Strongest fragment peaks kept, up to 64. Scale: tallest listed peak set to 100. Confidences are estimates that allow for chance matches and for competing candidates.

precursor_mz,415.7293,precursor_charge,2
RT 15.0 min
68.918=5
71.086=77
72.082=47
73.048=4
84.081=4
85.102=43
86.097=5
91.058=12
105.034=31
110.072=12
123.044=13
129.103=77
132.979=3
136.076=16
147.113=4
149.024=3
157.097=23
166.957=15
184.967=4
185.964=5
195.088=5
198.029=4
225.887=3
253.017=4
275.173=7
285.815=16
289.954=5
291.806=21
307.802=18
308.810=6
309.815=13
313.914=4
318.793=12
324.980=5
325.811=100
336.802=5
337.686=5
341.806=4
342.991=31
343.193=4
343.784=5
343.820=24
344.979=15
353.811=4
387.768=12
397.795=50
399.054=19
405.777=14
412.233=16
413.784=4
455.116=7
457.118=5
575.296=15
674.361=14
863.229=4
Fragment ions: 147.113 y1; 275.173 y3; 412.233 y4; 575.296 y5; 674.361 y6; 337.686 y6²⁺; 157.097 b2; 129.103 a2; 72.082 imm V; 84.081 imm K-NH3; 110.072 imm H; 136.076 imm Y
Assignment: GVVYHGAK - 99%
PTMs: none
Molecular formula: C38H59N11O10
Share of listed intensity explained: 27%
Bond coverage: 5 of 7
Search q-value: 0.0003
Residues the ladder does not order: G1-V2, G6-A7

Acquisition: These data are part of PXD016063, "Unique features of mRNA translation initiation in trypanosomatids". Organisms in this study: Leishmania tarentolae and Trypanosoma cruzi strain CL Brener. Digestion was done with trypsin. MS/MS acquired on Q Exactive.